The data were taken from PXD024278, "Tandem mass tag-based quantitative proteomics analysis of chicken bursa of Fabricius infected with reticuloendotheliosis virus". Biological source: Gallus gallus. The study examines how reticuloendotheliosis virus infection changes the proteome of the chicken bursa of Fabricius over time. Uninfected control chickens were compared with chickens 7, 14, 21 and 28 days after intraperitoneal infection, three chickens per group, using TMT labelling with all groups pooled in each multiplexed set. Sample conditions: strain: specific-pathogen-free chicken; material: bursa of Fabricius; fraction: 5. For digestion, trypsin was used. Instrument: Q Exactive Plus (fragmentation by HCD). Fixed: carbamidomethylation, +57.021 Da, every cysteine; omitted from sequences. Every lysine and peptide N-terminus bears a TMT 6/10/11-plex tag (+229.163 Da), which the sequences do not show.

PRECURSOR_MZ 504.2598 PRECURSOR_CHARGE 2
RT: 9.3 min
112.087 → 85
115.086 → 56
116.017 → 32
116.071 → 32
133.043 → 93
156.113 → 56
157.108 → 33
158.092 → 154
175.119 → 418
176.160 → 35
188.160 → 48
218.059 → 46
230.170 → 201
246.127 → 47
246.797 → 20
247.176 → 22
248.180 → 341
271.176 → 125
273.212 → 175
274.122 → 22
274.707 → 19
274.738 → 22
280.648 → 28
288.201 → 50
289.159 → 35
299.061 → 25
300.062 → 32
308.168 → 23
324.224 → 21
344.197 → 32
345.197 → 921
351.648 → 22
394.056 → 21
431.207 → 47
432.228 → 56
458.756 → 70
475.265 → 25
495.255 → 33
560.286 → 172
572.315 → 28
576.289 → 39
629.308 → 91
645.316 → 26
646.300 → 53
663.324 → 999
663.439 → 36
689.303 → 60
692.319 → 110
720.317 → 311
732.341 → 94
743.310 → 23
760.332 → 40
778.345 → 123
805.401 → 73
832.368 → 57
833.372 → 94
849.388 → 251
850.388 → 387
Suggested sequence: N(deam)SAGCLR (prob. 98%)
Modified residues: deamidation on N1 | Precursor mass error: -1.8 ppm
Interpreted peaks: 112.087 -> immonium R-NH3, 133.043 -> immonium C(cam), 157.108 -> y1-H2O, 158.092 -> y1-NH3, 175.119 -> y1, 218.059 -> internal-GC, 230.170 -> whole tag, 246.127 -> internal-CL-CO, 271.176 -> y2-NH3, 274.122 -> internal-CL, 288.201 -> y2, 345.197 -> b1, 431.207 -> y3-NH3, 432.228 -> b2, 475.265 -> a3, 495.255 -> prec-H2O++, 560.286 -> b4, 576.289 -> y5, 645.316 -> y6-H2O, 646.300 -> y6-NH3, 663.324 -> y6, 692.319 -> a5, 720.317 -> b5